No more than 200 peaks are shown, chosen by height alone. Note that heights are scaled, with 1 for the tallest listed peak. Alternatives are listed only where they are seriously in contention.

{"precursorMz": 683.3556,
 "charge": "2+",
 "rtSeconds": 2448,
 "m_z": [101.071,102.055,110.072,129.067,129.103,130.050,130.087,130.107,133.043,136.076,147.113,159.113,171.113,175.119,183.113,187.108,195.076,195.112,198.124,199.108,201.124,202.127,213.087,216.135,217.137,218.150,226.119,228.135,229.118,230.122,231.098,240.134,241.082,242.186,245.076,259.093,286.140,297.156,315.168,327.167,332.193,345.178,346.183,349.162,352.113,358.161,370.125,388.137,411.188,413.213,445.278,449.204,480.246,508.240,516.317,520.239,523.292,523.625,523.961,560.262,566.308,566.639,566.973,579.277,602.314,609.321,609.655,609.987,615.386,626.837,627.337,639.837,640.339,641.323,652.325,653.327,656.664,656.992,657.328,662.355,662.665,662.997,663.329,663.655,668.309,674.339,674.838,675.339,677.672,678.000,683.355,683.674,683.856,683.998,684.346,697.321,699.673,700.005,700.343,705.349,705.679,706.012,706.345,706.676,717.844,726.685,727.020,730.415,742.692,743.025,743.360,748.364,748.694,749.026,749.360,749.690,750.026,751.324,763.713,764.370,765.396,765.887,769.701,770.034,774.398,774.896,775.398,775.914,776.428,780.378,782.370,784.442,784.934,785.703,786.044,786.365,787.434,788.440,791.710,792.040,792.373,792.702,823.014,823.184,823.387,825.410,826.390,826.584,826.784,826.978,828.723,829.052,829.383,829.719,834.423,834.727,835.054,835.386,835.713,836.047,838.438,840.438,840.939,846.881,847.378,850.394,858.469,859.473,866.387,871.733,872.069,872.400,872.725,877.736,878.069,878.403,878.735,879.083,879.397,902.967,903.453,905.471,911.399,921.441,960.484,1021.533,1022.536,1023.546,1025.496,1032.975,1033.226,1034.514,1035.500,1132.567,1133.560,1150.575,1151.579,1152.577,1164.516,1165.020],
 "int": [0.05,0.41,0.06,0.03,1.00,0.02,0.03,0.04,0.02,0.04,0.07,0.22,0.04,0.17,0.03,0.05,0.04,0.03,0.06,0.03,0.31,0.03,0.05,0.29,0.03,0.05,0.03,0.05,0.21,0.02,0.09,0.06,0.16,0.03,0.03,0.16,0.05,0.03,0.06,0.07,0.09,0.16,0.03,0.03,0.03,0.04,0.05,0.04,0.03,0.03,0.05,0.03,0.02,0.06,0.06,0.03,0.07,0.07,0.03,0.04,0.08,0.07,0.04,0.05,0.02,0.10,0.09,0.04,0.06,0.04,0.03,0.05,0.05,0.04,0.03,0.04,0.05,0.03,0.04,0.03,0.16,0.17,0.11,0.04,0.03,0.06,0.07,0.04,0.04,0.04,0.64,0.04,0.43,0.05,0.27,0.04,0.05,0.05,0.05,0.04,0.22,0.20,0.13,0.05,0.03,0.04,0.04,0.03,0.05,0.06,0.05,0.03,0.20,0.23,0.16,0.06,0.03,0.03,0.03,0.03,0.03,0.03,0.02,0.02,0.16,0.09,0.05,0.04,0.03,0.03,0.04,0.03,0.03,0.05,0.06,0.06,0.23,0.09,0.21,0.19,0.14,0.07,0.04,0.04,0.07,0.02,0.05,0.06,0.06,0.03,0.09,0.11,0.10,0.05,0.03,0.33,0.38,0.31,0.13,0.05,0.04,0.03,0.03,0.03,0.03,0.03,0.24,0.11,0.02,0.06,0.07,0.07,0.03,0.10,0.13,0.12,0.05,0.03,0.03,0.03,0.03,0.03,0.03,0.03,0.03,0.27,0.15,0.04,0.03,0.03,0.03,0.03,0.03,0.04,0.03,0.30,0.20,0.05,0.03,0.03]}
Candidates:
1. SKEYAGDVALNAK | 99%
Mods: none; Molecular formula: C59H96N16O21; Calculated mass: 1364.6936 Da; Precursor mass error: +2.2 ppm; Share of listed intensity explained: 38%; Bonds covered: 12 of 12; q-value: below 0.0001; Observed mass: 1364.697 Da; Order not shown by the fragments: none
Marked peaks: [(102.055, "imm E"), (129.103, "y1-H2O+"), (130.087, "y1-NH3+"), (130.107, "y1-H2O+ iso1"), (136.076, "imm Y"), (147.113, "y1+"), (198.124, "b2-H2O+"), (199.108, "b2-NH3+"), (201.124, "y2-NH3+"), (202.127, "y2-NH3+ iso1"), (216.135, "b2+"), (217.137, "b2+ iso1"), (218.150, "y2+"), (286.140, "DVA internal"), (315.168, "y3-NH3+"), (327.167, "b3-H2O+"), (332.193, "y3+"), (345.178, "b3+"), (346.183, "b3+ iso1"), (445.278, "y4+"), (480.246, "a4+"), (508.240, "b4+"), (516.317, "y5+"), (579.277, "b5+"), (615.386, "y6+"), (639.837, "y12++"), (640.339, "y12++ iso1"), (674.838, "precursor-NH3++"), (675.339, "precursor-NH3++ iso1"), (683.355, "precursor++"), (683.856, "precursor++ iso1"), (730.415, "y7+"), (751.324, "b7+"), (787.434, "y8+"), (788.440, "y8+ iso1"), (850.394, "b8+"), (858.469, "y9+"), (859.473, "y9+ iso1"), (921.441, "b9+"), (1021.533, "y10+"), (1022.536, "y10+ iso1"), (1023.546, "y10+ iso2"), (1034.514, "b10+"), (1132.567, "y11-H2O+"), (1133.560, "y11-H2O+ iso1"), (1150.575, "y11+"), (1151.579, "y11+ iso1"), (1152.577, "y11+ iso2")]

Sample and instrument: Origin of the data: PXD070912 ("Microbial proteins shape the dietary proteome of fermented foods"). Sample details: material: tempeh; extract: SDS lysate, S-Trap tryptic peptides. The peptides come from proteins digested with trypsin. MS2 spectra: HCD, acquired on Orbitrap Exploris 480.